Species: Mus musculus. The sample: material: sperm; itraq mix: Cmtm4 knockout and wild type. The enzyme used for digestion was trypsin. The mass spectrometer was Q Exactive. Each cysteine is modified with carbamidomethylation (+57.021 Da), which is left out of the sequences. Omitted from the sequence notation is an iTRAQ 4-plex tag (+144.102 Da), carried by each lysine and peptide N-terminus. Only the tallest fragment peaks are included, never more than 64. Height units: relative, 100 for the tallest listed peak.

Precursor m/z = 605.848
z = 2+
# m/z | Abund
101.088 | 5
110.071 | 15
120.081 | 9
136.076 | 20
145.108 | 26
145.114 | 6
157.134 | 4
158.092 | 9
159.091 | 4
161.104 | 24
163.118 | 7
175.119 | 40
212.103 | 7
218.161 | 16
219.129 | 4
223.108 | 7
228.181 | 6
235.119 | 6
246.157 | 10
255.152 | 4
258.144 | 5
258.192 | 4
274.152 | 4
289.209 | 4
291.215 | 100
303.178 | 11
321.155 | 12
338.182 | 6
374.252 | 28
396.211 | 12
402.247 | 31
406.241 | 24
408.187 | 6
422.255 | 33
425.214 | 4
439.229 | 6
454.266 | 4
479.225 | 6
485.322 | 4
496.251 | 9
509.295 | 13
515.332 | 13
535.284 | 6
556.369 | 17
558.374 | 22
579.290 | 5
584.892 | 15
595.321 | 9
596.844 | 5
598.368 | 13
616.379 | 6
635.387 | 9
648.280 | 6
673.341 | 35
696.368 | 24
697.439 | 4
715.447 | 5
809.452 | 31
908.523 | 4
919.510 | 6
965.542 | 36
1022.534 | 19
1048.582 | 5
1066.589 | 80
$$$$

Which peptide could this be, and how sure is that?
1) TGVLTVASYR (prob. 99%)

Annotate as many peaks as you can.
m/z 136.076: imm(Y)
m/z 145.108: intact tag
m/z 158.092: y1-17
m/z 175.119: y1
m/z 218.161: a1
m/z 246.157: b1
m/z 258.144: int VAS
m/z 303.178: b2
m/z 321.155: y2-17
m/z 338.182: y2
m/z 374.252: a3
m/z 402.247: b3
m/z 408.187: y3-17
m/z 425.214: y3
m/z 479.225: y4-17
m/z 496.251: y4
m/z 515.332: b4
m/z 595.321: y5
m/z 596.844: precursor-18^2+
m/z 598.368: b5-18
m/z 616.379: b5
m/z 696.368: y6
m/z 697.439: b6-18
m/z 715.447: b6
m/z 809.452: y7
m/z 908.523: y8
m/z 965.542: y9

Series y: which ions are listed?
y1, y2, y3, y4, y5, y6, y7, y8 and y9.